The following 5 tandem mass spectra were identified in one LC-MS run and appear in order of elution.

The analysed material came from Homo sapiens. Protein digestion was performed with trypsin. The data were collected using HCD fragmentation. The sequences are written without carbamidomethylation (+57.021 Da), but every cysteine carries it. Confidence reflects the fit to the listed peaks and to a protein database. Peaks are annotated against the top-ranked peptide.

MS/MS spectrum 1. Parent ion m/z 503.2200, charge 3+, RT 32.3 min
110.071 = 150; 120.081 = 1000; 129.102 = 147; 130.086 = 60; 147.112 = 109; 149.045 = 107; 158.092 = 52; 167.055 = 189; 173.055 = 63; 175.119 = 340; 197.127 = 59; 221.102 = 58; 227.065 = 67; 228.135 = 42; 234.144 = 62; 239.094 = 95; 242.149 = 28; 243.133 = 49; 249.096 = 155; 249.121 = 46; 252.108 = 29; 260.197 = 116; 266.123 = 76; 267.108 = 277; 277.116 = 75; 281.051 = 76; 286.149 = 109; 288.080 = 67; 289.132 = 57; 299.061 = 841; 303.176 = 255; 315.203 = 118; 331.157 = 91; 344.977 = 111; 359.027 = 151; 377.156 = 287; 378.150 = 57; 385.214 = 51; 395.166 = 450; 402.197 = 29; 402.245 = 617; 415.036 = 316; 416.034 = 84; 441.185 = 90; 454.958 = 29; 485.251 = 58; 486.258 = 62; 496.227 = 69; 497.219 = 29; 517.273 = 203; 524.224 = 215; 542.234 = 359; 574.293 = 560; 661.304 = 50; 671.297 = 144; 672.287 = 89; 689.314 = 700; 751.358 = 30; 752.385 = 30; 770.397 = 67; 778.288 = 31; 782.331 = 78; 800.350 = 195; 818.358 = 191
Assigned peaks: [(120.081, "immonium F"), (402.245, "y3"), (574.293, "y5"), (395.166, "b3"), (542.234, "b4"), (175.119, "y1"), (377.156, "b3-H2O"), (267.108, "b2"), (303.176, "y2"), (524.224, "b4-H2O"), (517.273, "y4"), (249.096, "b2-H2O"), (110.071, "immonium H"), (671.297, "b5-H2O"), (286.149, "y2-NH3"), (266.123, "int HQ"), (277.116, "int FE"), (288.080, "int DGD"), (173.055, "int DG"), (158.092, "y1-NH3"), (385.214, "y3-NH3"), (249.121, "int FE-CO"), (228.135, "int VQ"), (497.219, "precursor-NH3^3+")]
Candidates:
#1 EHQFFEDGDVQR with an M+1 precursor | good, 90%
Modifications: none
Explained intensity: 54%
Protein match: Zinc finger protein 511 (ZNF511, Q8NB15)
Observed mass: 1506.638 Da (M+1 peak)

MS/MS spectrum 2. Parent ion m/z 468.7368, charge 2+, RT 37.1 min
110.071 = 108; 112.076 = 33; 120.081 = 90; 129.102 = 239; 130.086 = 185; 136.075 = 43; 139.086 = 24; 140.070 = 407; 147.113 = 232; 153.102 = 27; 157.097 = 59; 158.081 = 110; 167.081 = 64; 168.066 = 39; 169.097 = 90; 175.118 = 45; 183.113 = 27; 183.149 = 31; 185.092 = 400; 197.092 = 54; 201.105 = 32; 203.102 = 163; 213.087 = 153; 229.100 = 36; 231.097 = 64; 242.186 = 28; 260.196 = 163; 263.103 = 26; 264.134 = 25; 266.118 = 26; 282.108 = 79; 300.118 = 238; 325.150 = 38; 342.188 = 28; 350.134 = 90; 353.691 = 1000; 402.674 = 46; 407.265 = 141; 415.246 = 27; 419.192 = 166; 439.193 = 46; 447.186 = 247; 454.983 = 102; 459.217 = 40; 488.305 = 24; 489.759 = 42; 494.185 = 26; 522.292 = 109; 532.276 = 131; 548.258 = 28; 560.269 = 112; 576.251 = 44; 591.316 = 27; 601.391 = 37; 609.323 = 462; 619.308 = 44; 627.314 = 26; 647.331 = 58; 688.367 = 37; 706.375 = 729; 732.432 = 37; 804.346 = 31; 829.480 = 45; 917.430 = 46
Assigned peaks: [(353.691, "y6^2+"), (706.375, "y6"), (609.323, "y5"), (185.092, "int PS"), (447.186, "int PSDF"), (129.102, "y1-H2O"), (300.118, "int PSD"), (147.113, "y1"), (130.086, "y1-NH3"), (260.196, "y2"), (203.102, "a2"), (213.087, "b2-H2O"), (407.265, "y3"), (560.269, "int PSDFL"), (522.292, "y4"), (120.081, "immonium F"), (350.134, "int SDF"), (282.108, "int PSD-H2O"), (167.081, "int PS-H2O"), (231.097, "b2"), (157.097, "int PS-CO"), (688.367, "y6-H2O"), (242.186, "y2-H2O"), (591.316, "y5-H2O"), (263.103, "int DF")]
Candidates:
#1 Q(+0.98)TPSDFLK | firm, 99%
Modifications: deamidation on Q1
Mass error: -1.0 ppm
Explained intensity: 69%
Protein match: U6 snRNA-associated Sm-like protein LSm6 (LSM6, P62312)
Observed mass: 935.459 Da

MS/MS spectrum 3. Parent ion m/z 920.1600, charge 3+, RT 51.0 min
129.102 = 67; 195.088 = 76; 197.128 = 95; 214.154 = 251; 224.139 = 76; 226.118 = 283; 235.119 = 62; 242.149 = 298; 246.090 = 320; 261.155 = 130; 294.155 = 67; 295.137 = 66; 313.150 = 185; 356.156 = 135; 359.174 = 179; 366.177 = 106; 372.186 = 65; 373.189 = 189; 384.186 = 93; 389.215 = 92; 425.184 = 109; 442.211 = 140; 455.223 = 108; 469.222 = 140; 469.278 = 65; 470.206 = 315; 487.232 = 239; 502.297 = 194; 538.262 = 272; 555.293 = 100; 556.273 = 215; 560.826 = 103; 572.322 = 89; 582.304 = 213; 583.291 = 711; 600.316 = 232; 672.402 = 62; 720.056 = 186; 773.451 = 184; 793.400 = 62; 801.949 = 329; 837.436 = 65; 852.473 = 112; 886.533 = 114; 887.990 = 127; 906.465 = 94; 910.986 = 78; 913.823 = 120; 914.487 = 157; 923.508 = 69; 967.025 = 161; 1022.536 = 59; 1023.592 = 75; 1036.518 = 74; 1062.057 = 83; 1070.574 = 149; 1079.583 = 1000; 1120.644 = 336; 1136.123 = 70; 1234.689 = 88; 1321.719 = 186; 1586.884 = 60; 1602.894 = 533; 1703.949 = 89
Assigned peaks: [(1079.583, "y21^2+"), (583.291, "b5-NH3"), (1602.894, "y15"), (1120.644, "y10"), (801.949, "y15^2+"), (246.090, "int MN"), (470.206, "b4-NH3"), (242.149, "b2"), (226.118, "int PQ"), (214.154, "a2"), (487.232, "b4"), (600.316, "b5"), (556.273, "int PQSAAT"), (582.304, "b5-H2O"), (502.297, "y4"), (373.189, "b3"), (1321.719, "y12"), (313.150, "int PQS"), (773.451, "y7"), (359.174, "int LMN"), (967.025, "y19^2+"), (1070.574, "y21-H2O^2+"), (469.222, "b4-H2O"), (261.155, "y2"), (887.990, "y17^2+"), (913.823, "precursor-H2O^3+"), (886.533, "y8"), (852.473, "y16^2+"), (455.223, "int PQSAA"), (560.826, "y10^2+"), (384.186, "int PQSA"), (389.215, "y3"), (1703.949, "y16"), (572.322, "a5"), (1234.689, "y11"), (224.139, "b2-H2O"), (1023.592, "y9"), (1036.518, "b10-H2O"), (1136.123, "y22^2+"), (923.508, "y18^2+"), (129.102, "y1-H2O"), (295.137, "int PQS-H2O"), (372.186, "y3-NH3"), (235.119, "int PH"), (672.402, "y6"), (1022.536, "y20-NH3^2+")]
Candidates:
#1 QLMNLPQSAATPALSNPHLTAVLQNK with an M+1 precursor | good, 90%
Modifications: none
Explained intensity: 82%
Protein match: Protein PAT1 homolog 1 (PATL1, Q86TB9)
Observed mass: 2757.458 Da (M+1 peak)

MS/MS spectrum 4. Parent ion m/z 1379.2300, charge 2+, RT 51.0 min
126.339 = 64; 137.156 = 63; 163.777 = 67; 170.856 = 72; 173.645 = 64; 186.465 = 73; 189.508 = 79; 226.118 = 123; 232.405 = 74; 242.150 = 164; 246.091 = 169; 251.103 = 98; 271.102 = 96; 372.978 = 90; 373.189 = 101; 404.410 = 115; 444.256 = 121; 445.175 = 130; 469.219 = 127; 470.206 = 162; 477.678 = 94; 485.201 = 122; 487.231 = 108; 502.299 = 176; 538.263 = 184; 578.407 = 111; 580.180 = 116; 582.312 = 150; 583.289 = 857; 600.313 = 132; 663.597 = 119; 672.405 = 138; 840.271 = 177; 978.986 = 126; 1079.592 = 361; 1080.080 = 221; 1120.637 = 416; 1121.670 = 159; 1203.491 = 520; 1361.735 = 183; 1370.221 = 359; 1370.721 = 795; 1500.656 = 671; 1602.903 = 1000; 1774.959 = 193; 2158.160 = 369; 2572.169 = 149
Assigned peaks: [(1602.903, "y15"), (583.289, "b5-NH3"), (1370.721, "precursor-NH3^2+"), (1120.637, "y10"), (2158.160, "y21"), (1079.592, "y21^2+"), (1370.221, "precursor-H2O^2+"), (1774.959, "y17"), (502.299, "y4"), (246.091, "int MN"), (242.150, "b2"), (470.206, "b4-NH3"), (582.312, "b5-H2O"), (672.405, "y6"), (600.313, "b5"), (469.219, "b4-H2O"), (226.118, "int PQ"), (487.231, "b4"), (373.189, "b3")]
Candidates:
#1 QLMNLPQSAATPALSNPHLTAVLQNK | good, 90%
Modifications: none
Mass error: -6.8 ppm
Explained intensity: 59%
Protein match: Protein PAT1 homolog 1 (PATL1, Q86TB9)
Observed mass: 2756.445 Da

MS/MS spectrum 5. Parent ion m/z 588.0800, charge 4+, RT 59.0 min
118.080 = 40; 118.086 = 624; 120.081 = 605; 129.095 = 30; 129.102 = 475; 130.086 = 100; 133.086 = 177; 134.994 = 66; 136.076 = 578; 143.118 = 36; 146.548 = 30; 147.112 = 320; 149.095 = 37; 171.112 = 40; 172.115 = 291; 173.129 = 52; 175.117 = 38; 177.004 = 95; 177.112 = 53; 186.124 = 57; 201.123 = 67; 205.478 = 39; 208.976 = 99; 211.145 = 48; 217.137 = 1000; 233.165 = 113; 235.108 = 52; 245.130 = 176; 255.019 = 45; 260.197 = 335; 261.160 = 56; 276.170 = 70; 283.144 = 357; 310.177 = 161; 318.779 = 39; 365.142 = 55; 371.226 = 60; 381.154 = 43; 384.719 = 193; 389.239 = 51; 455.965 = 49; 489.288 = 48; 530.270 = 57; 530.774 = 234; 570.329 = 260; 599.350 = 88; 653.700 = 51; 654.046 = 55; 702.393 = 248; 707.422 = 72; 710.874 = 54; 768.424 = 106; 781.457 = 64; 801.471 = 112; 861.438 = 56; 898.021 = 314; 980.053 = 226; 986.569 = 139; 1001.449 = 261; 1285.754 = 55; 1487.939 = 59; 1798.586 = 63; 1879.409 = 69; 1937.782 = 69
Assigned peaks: [(217.137, "a2"), (120.081, "immonium F"), (136.076, "immonium Y"), (129.102, "y1-H2O"), (260.197, "y2"), (147.112, "y1"), (898.021, "y16^2+"), (702.393, "y18^3+"), (245.130, "b2"), (233.165, "int LF-CO"), (801.471, "y7"), (130.086, "y1-NH3"), (276.170, "int FK"), (201.123, "int SL"), (371.226, "y3-H2O"), (186.124, "int GK"), (261.160, "int LF"), (710.874, "b12^2+"), (235.108, "int SF"), (173.129, "int SL-CO"), (389.239, "y3")]
Candidates:
#1 MLFYSFFKSLVGKDVVVELK | good, 90%
Modifications: none
Mass error: +2.3 ppm
Explained intensity: 51%
Protein match: U6 snRNA-associated Sm-like protein LSm2 (LSM2, Q9Y333)
Observed mass: 2348.291 Da